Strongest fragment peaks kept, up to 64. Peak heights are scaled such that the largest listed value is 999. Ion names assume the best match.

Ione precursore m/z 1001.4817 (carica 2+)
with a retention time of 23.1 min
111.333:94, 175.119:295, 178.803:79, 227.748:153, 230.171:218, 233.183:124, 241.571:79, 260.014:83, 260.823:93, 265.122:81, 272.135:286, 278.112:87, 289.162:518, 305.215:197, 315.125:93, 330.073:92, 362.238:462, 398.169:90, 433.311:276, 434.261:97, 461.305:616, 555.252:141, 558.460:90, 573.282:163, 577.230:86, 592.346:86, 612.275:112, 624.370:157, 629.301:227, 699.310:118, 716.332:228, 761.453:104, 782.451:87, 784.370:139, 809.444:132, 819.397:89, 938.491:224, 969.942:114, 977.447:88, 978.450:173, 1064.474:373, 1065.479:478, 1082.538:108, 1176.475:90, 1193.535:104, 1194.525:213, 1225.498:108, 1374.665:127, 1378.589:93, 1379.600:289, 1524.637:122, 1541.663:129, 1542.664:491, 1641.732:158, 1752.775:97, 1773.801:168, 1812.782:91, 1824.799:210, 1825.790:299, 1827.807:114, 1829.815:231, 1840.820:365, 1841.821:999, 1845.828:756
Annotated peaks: 175.12 = y1 +R, 289.16 = y2 +N, 629.30 = y6, 716.33 = y7 +S, 977.45 = y10 +GGF, 1064.47 = y11 +S, 1193.54 = y12 +E, 1378.59 = y14 +GQ, 1541.66 = y15 +Y, 362.24 = b1 +(+304.21)-G, 461.31 = b2 +V, 624.37 = b3 +Y, 809.44 = b5 +GQ, 938.49 = b6 +E, 1082.54 = b8 +SG, 272.14 = y2-NH3, 555.25 = y5-NH3, 612.28 = y6-NH3, 699.31 = y7-NH3, 1524.64 = y15-NH3, 433.31 = a2, 398.17 = PGEN internal, 305.22 = intact tag, 1065.48 = y11 M+1
Plausible peptides:
1) (+304.21)-GVYGQESGGFSGPGENR | very high, 99%
Mods: a TMTpro tag on the N-terminus | Elemental formula: C79[13C]7H129N23[15N]2O30 | Calculated mass: 2000.9513 Da | Precursor error: -1.2 ppm | Share of listed intensity explained: 43% | From protein: RNA-binding protein EWS (EWSR1, Q01844) | Location: 276-292 | Species: Homo sapiens | Observed mass: 2000.949 Da | Specificity: one end was not made by the enzyme

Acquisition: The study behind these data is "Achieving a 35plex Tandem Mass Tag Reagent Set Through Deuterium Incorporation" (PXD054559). Sample from Homo sapiens. Conditions of this sample: material: cells. For digestion, trypsin was used. Precursor fragmentation: HCD.